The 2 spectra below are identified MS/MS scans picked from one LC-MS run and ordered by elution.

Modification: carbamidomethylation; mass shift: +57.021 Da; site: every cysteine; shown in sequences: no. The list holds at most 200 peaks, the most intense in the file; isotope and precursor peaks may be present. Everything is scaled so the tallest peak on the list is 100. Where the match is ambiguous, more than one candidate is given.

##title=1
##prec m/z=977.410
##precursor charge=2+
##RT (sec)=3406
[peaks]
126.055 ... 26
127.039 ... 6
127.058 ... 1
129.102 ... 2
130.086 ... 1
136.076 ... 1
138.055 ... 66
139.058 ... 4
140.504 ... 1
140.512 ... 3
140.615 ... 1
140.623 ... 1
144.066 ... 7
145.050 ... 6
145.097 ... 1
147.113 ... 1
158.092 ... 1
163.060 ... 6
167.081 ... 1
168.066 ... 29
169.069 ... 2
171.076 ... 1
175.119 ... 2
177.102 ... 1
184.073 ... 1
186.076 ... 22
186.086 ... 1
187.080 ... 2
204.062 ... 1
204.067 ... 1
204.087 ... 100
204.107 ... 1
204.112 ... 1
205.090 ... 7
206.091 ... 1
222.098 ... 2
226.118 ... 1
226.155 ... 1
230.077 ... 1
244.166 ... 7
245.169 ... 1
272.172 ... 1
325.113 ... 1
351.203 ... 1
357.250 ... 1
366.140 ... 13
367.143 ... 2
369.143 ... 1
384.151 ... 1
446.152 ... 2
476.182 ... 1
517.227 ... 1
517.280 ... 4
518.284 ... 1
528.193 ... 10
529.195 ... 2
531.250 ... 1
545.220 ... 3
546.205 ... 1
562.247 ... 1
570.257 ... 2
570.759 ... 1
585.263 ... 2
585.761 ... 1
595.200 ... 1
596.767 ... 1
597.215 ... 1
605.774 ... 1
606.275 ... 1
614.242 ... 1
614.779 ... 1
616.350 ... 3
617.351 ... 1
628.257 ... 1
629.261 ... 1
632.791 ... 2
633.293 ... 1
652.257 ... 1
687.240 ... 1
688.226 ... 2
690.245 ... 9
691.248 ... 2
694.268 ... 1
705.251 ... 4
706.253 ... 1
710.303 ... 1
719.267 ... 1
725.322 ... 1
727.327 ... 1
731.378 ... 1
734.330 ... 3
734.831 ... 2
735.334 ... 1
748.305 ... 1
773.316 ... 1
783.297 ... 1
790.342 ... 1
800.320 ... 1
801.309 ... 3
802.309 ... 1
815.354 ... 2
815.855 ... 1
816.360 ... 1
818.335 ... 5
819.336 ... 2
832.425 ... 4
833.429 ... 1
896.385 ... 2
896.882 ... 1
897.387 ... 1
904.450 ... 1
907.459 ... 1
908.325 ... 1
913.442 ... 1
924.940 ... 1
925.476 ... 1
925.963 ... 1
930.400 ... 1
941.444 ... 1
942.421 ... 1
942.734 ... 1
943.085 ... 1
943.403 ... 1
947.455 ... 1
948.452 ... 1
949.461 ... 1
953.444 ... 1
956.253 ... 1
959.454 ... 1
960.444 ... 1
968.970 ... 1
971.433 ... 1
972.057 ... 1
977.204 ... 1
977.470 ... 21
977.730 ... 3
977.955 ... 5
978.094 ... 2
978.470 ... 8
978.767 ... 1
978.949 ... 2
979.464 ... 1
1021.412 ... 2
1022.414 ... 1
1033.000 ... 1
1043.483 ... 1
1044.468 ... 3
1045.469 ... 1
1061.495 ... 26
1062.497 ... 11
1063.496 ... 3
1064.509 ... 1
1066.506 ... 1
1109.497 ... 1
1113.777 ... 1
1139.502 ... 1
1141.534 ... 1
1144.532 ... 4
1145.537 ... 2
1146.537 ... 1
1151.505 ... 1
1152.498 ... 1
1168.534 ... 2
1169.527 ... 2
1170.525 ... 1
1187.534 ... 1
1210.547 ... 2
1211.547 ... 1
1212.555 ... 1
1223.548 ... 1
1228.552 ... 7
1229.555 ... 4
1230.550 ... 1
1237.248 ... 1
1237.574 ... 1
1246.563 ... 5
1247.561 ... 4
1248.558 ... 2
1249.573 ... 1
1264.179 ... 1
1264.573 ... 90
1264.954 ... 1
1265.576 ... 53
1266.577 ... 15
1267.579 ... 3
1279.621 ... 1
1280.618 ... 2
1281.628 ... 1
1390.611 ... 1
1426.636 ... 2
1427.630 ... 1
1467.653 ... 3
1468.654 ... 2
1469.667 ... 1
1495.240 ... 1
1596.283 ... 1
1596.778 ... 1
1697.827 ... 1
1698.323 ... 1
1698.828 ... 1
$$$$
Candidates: {"N[+892.3172]DTDVCIPK": 0.90}
Mods: an N-glycan of composition HexNAc2Hex3 on N1 | Calculated mass: 1952.8031 Da | Bonds covered: 8 of 8 | Protein match: Zonadhesin-like (A0A8R2R4Q9) | Observed mass: 1952.805 Da
Peak identities: 129.102: y1-H2O, 138.055: HexNAc fragment oxonium, 139.058: HexNAc fragment oxonium isotope, 144.066: HexNAc fragment oxonium, 147.113: y1, 168.066: HexNAc-2H2O oxonium, 169.069: HexNAc-2H2O oxonium isotope, 186.076: HexNAc-H2O oxonium, 187.080: HexNAc-H2O oxonium isotope, 204.087: HexNAc oxonium, 205.090: HexNAc oxonium isotope, 206.091: HexNAc oxonium 2nd isotope, 226.155: y2-H2O, 230.077: b2, 244.166: y2, 245.169: y2 isotope, 357.250: y3, 366.140: HexHexNAc oxonium, 367.143: HexHexNAc oxonium isotope, 446.152: b4, 476.182: int. TDVC, 517.227: a5, 517.280: y4, 518.284: y4 isotope, 528.193: Hex2HexNAc oxonium, 529.195: Hex2HexNAc oxonium isotope, 545.220: b5, 616.350: y5, 617.351: y5 isotope, 632.791: Y1++, 633.293: Y1++ isotope, 688.226: b6-NH3, 705.251: b6, 706.253: b6 isotope, 731.378: y6, 734.330: Y2++, 734.831: Y2++ isotope, 735.334: Y2++ 2nd isotope, 790.342: a7, 801.309: b7-NH3, 802.309: b7-NH3 isotope, 815.354: Y3++, 815.855: Y3++ isotope, 816.360: Y3++ 2nd isotope, 818.335: b7, 819.336: b7 isotope, 832.425: y7, 833.429: y7 isotope, 896.385: Y4++, 896.882: Y4++ isotope, 897.387: Y4++ 2nd isotope, 947.455: y8, 948.452: y8 isotope, 949.461: y8 2nd isotope, 1061.495: Y0, 1062.497: Y0 isotope, 1063.496: Y0 2nd isotope, 1264.573: Y1, 1265.576: Y1 isotope, 1266.577: Y1 2nd isotope, 1267.579: Y1 3rd isotope, 1467.653: Y2, 1468.654: Y2 isotope, 1469.667: Y2 2nd isotope

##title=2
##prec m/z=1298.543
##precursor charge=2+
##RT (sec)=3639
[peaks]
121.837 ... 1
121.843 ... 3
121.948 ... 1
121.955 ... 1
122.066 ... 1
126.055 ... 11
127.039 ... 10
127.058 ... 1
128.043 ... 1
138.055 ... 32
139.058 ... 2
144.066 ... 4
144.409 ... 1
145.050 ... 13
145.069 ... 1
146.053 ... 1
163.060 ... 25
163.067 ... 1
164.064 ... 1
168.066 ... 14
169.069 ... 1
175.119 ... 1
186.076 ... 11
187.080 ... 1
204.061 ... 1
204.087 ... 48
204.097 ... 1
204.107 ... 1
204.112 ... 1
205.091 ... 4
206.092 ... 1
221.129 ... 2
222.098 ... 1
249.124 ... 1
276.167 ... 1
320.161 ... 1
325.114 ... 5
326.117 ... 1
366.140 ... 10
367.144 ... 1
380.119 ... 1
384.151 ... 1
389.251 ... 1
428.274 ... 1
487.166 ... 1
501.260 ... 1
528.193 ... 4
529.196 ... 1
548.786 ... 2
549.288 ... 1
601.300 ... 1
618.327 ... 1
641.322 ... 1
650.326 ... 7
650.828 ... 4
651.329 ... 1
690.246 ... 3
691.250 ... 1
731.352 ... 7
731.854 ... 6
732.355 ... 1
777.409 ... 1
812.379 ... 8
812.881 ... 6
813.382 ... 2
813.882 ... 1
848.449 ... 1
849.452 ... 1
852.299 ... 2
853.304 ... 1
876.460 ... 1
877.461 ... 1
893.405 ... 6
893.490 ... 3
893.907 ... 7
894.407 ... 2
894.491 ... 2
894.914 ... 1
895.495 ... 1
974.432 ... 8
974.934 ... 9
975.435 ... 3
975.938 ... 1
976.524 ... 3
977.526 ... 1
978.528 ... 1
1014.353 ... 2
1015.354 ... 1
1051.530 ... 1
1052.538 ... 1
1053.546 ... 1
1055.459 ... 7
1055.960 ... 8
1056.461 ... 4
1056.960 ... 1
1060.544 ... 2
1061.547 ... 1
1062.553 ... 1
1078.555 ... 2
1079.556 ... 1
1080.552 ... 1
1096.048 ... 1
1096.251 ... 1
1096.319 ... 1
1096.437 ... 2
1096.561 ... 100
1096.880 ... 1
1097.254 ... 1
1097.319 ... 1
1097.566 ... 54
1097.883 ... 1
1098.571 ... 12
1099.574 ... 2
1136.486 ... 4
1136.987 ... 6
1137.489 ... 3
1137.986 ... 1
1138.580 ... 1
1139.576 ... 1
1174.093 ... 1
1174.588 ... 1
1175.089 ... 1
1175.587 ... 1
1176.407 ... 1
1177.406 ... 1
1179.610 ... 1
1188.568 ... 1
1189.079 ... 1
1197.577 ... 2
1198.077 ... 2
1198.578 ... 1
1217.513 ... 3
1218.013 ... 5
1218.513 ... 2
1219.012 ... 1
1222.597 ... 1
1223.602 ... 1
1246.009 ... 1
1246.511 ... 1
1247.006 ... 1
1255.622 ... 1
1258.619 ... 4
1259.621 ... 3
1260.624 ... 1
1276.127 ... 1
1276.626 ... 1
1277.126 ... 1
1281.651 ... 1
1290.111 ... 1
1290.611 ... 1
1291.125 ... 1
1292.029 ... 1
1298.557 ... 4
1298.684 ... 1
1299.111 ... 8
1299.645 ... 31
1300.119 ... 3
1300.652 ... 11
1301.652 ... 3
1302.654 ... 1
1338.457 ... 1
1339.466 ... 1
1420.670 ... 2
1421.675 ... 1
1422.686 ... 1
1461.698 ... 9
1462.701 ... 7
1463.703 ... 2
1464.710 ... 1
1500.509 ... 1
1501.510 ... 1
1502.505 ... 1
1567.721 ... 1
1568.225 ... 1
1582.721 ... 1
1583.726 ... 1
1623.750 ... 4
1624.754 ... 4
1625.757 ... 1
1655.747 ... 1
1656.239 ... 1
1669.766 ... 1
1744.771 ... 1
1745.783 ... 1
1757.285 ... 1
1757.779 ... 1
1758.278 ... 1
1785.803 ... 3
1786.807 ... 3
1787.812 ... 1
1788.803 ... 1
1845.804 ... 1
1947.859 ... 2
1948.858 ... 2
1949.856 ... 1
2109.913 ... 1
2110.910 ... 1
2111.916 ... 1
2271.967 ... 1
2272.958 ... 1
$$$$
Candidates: {"TFAAN[+1702.5813]ITR": 0.90}
Mods: an N-glycan of composition HexNAc2Hex8 on N5 | Calculated mass: 2595.0580 Da | Bonds covered: 3 of 7 | Observed mass: 2595.071 Da
Peak identities: 138.055: HexNAc fragment oxonium, 139.058: HexNAc fragment oxonium isotope, 144.066: HexNAc fragment oxonium, 145.069: HexNAc fragment oxonium isotope, 168.066: HexNAc-2H2O oxonium, 169.069: HexNAc-2H2O oxonium isotope, 175.119: y1, 186.076: HexNAc-H2O oxonium, 187.080: HexNAc-H2O oxonium isotope, 204.087: HexNAc oxonium, 221.129: a2, 249.124: b2, 276.167: y2, 366.140: HexHexNAc oxonium, 367.144: HexHexNAc oxonium isotope, 528.193: Hex2HexNAc oxonium, 529.196: Hex2HexNAc oxonium isotope, 548.786: Y1++, 549.288: Y1++ isotope, 650.326: Y2++, 650.828: Y2++ isotope, 651.329: Y2++ 2nd isotope, 731.352: Y3++, 731.854: Y3++ isotope, 732.355: Y3++ 2nd isotope, 812.379: Y4++, 812.881: Y4++ isotope, 813.382: Y4++ 2nd isotope, 813.882: Y4++ 3rd isotope, 893.405: Y5++, 893.490: Y0, 893.907: Y5++ isotope, 894.407: Y5++ 2nd isotope, 894.491: Y0 isotope, 894.914: Y5++ 3rd isotope, 895.495: Y0 2nd isotope, 1096.561: Y1, 1461.698: Y3, 1462.701: Y3 isotope, 1463.703: Y3 2nd isotope, 1464.710: Y3 3rd isotope, 1623.750: Y4, 1624.754: Y4 isotope, 1625.757: Y4 2nd isotope, 1785.803: Y5, 1786.807: Y5 isotope, 1787.812: Y5 2nd isotope, 1788.803: Y5 3rd isotope

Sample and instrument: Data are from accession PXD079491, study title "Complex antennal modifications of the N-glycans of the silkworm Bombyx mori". Source organism: Bombyx mori. Conditions of this sample: extract: HILIC glycopeptide enrichment, trypsin in-solution digest. Protein cleavage by trypsin. MS/MS on Q Exactive HF, fragmentation by HCD.